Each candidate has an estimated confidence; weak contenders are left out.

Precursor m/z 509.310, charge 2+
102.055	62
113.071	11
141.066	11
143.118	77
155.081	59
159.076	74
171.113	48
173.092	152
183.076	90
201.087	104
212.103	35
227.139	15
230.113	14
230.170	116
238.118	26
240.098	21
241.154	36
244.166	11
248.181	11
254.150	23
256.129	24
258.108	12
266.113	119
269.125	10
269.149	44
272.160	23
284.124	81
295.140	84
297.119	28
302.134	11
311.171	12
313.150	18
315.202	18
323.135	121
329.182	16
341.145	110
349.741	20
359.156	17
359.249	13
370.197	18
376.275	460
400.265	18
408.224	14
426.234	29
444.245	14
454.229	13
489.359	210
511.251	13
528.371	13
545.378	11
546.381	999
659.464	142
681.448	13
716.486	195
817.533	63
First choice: EATGLGLK(tmt)
How sure: 99%
Other possibilities: n/a
Modifications: a TMT 6/10/11-plex tag on K8
Calculated monoisotopic mass: 1016.6069 Da
Intensity explained: 80%
Protein: Large ribosomal subunit protein bL12 (rplL, P66061)
Position in protein: 76-83
Taxon: Staphylococcus aureus
Neutral mass: 1016.605 Da
Order not fixed by the main ion series: E1-A2
What each peak is:
546.381: y3
376.275: y1
489.359: y2
716.486: y5
173.092: a2
659.464: y4
230.170: tag ion
341.145: b4-18
201.087: b2
183.076: b2-18
284.124: b3-18
143.118: internal GL-28
159.076: internal TG
817.533: y6
102.055: a1
171.113: internal GL
212.103: internal ATG-18
272.160: internal TGL
254.150: internal TGL-18
400.265: y6-18^2+
359.156: b4
329.182: internal TGLG
230.113: internal ATG
528.371: y3-18
359.249: y1-17
454.229: b5-18
511.251: b6-18
141.066: internal TG-18
302.134: b3

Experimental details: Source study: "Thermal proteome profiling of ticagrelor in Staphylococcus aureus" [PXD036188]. Organism: Staphylococcus aureus. Sample details: tmt mix: ticagrelor doses and temperatures (2D thermal proteome profiling). Proteins were subjected to digestion with trypsin. Data were collected on Q Exactive.